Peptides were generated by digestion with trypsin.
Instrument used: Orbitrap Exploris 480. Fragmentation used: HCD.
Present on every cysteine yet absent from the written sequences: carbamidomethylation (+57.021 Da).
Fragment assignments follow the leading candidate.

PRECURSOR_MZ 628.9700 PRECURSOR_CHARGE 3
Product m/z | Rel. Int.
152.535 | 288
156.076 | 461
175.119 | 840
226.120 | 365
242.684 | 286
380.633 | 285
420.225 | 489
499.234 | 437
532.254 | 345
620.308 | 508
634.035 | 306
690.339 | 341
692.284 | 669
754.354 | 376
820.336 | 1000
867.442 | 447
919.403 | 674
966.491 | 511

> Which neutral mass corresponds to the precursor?
1883.888 Da [(m/z − 1.00728) × 3].

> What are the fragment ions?
175.119 (y1 +R); 532.254 (y4 +QND); 692.284 (y5 +C); 820.336 (y6 +Q); 919.403 (y7 +V); 499.234 (b4); 754.354 (b7 +PTG); 867.442 (b8 +I)

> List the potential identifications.
ITHM(+15.99)PTGIVVQCQNDR [probable]